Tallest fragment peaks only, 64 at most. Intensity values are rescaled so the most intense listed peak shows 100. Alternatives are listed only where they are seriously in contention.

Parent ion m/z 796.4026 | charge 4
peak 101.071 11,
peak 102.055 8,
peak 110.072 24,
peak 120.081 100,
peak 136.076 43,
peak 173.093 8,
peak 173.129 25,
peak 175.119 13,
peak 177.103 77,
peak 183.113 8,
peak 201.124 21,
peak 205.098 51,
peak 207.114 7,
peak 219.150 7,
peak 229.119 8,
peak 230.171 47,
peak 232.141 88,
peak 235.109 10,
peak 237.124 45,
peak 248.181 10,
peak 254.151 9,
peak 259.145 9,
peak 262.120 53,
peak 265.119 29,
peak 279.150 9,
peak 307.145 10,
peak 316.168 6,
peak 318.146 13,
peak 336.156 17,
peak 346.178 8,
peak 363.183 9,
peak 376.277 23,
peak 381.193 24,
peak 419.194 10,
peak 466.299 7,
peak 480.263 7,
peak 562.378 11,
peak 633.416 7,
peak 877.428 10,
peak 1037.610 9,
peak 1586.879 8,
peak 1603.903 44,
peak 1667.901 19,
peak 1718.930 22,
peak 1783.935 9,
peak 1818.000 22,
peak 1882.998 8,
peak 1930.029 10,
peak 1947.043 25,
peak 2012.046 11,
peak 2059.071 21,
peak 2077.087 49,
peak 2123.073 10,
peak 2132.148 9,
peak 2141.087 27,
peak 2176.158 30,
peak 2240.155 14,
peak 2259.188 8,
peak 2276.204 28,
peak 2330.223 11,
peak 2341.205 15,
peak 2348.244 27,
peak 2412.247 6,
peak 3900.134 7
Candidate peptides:
1) GFGFVTYATVEEVDAAM[+15.9949]NARPHK[+229.1629]VDGR [low, 60%]
Observed mass: 3181.581 Da
Peak labels:
mz,ion
175.119,y1
232.141,y2
1037.610,y7
1667.901,y13
205.098,b2
262.120,b3
1603.903,y13-CH4SO
1718.930,y14-CH4SO
1818.000,y15-CH4SO
1947.043,y16-CH4SO
2123.073,y17-NH3
2276.204,y19-CH4SO
177.103,a2
318.146,int. TYA-H2O
336.156,int. TYA
102.055,imm(E)
110.072,imm(H)
120.081,imm(F)
136.076,imm(Y)
230.171,cleaved tag

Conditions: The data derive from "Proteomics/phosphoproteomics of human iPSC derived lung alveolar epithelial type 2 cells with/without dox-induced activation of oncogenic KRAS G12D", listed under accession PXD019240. The sample was sourced from Homo sapiens. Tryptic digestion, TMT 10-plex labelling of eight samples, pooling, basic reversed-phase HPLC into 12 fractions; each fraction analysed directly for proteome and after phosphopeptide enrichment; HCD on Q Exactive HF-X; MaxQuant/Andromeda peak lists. Sample details: strain: iPSC line with NKX2-1 GFP and SFTPC tdTomato reporters; material: iPSC-derived alveolar epithelial type 2 cells; genotype: doxycycline-inducible KRAS G12D in AAVS1; extract: whole proteome; tmt mix: doxycycline vs vehicle. Cleavage enzyme: trypsin. MS instrument: Q Exactive HF-X. Where isotope peaks gave a fragment's charge, it was converted to its singly charged m/z.